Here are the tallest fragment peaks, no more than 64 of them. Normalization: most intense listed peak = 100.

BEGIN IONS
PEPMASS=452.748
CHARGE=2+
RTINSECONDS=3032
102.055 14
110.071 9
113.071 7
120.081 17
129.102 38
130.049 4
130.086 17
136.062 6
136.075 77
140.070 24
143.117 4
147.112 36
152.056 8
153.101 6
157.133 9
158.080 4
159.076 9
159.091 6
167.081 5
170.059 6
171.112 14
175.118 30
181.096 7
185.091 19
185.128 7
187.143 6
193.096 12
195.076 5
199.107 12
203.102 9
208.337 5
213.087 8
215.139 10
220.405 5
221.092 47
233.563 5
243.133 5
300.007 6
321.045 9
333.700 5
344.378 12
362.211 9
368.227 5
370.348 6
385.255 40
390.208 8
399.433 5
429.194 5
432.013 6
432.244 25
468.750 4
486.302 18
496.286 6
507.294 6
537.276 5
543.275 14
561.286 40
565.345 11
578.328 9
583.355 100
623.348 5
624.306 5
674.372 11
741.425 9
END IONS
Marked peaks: y1 = 175.118, y3 = 385.255, y4 = 486.302, y5 = 583.355, y7 = 741.425, b2 = 221.092, y3-NH3 = 368.227, y5-H2O = 565.345, y6-H2O++ = 333.700, y7-H2O++ = 362.211, a2 = 193.096, internal GT = 159.076, internal TP-CO = 171.112, internal TP-H2O = 181.096, internal TP = 199.107, immonium Y = 136.075
Proposed peptide: YGTPTPLR
Probability correct: 0.99
Modified residues: none
Share of listed intensity explained: 45%
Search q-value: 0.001
Order taken from the database: P6-L7

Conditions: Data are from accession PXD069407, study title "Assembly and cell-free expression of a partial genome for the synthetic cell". Experimental condition: material: cell-free expression reaction (PURE system); time: 16 h at 37 °C; extract: tryptic digest. The proteins underwent trypsin digestion. What were the spectra measured on? Q Exactive.